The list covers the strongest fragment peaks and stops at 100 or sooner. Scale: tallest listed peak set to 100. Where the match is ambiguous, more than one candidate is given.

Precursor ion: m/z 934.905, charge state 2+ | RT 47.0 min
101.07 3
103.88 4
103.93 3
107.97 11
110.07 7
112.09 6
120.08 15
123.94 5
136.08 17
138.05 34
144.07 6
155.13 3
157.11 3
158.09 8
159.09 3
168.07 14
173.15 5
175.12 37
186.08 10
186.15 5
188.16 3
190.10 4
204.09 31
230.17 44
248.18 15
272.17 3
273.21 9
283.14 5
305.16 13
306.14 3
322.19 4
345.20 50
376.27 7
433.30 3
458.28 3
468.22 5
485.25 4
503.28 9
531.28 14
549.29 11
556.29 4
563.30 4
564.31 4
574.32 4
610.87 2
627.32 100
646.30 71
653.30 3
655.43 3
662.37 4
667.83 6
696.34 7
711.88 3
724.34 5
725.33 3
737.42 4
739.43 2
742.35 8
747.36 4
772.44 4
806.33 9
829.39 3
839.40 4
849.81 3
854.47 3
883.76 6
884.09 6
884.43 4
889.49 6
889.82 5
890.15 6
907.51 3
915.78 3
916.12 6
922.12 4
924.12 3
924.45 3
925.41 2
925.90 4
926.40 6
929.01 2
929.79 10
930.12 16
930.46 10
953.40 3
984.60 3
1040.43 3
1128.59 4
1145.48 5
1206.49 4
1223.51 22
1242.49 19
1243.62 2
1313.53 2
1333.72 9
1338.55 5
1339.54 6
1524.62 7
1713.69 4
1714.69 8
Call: [TMT6plex]-DWN[Deamidated]C[Carbamidomethyl]FSSN[Deamidated]AAYFR [0.99]
PTMs: a TMT 6/10/11-plex tag on the N-terminus, deamidation on N3, carbamidomethylation on C4 and deamidation on N8 | Elemental formula: C81[13C]4H114N19[15N]O26S | Calculated monoisotopic mass: 1867.8038 Da | Matched intensity: 56% | Observed mass: 1867.795 Da
Peaks accounted for: 112.09 imm R-NH3, 120.08 imm F, 136.08 imm Y, 157.11 y1-H2O, 158.09 y1-NH3, 159.09 imm W, 175.12 y1, 230.17 cleaved tag, 305.16 y2-NH3, 306.14 int AAY, 322.19 y2, 345.20 b1, 468.22 y3-NH3, 485.25 y3, 503.28 a2, 531.28 b2, 556.29 y4, 627.32 y5, 646.30 b3, 742.35 y6, 806.33 b4, 829.39 y7, 925.41 a5, 925.90 p-H2O++, 926.40 p-NH3++, 953.40 b5, 1040.43 b6, 1206.49 y10-NH3, 1223.51 y10, 1242.49 b8, 1313.53 b9, 1338.55 y11, 1339.54 y11 M+1, 1524.62 y12

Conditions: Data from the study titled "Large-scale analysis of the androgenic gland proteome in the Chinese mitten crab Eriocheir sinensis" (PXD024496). Organism of origin: Eriocheir sinensis. Sample conditions: material: androgenic gland. Proteins were digested with trypsin. Fragmentation was carried out by HCD, with Q Exactive HF as the instrument.